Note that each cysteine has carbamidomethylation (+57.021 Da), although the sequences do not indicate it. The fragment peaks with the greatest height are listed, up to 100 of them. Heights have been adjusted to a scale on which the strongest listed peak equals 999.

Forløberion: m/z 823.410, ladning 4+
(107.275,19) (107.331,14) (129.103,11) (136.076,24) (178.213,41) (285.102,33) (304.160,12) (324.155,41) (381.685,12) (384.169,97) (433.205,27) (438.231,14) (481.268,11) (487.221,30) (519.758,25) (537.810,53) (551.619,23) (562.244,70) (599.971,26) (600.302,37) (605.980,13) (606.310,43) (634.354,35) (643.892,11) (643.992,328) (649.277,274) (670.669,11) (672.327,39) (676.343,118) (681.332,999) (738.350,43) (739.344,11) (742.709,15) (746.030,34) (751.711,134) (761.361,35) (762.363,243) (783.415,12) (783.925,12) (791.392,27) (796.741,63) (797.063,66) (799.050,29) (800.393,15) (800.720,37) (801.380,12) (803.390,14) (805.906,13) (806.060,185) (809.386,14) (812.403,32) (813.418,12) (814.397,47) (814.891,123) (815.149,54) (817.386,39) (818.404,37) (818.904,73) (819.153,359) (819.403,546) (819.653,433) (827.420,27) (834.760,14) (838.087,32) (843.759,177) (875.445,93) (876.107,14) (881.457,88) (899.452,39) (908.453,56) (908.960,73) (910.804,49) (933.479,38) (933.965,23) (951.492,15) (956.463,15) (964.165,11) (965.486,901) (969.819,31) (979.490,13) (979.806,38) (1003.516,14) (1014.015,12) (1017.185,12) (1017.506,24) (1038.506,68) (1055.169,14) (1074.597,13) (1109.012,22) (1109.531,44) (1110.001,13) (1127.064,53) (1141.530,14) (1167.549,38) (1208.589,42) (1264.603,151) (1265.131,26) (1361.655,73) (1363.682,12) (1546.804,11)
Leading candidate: SSDVDPGLLPLPGPALVGEGGPSSAGTVWGESER
Conf.: 55%
Close rivals: something unlisted (prob. 45%)
Fragment assignments: 304.160 (y2), 803.390 (y16++), 818.904 (parent-H2O++++), 819.153 (parent-NH3++++), 819.403 (parent-NH3++++ 13C), 819.653 (parent-NH3++++ 13C2)

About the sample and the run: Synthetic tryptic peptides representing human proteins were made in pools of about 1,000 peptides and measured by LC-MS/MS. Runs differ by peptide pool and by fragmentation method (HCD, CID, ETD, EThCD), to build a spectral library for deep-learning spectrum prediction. Experimental condition: run type: standard; material: synthetic tryptic peptide pool. Spectra were acquired by HCD fragmentation; the instrument was Orbitrap Fusion ETD. The peptides are synthetic standards.